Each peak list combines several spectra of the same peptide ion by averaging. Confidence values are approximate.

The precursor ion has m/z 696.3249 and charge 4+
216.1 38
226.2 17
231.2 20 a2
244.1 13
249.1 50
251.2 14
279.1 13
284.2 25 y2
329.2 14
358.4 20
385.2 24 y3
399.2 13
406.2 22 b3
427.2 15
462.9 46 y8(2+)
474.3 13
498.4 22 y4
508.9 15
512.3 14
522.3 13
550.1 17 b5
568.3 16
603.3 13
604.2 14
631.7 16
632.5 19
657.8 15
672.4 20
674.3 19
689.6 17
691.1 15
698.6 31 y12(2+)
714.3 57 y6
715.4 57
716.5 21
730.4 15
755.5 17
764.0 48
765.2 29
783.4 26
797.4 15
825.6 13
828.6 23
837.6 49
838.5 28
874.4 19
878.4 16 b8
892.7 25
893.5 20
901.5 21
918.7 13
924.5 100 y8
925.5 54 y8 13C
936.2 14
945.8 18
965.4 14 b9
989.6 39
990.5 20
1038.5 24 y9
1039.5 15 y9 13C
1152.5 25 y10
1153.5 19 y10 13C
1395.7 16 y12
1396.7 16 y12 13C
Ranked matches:
#1 E(pyro)FFGSSQLSQFM(ox)DQNNPLSEITHK - 0.99
PTMs: cyclisation to pyroglutamate on E1 and oxidation on M12
Calculated mass: 2781.2704 Da
Explained intensity: 37%
Cleavages seen: 12 of 23

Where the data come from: The sample is from Escherichia coli. The experiment used HCD for fragmentation. Fragment tolerance: 0.5 m/z.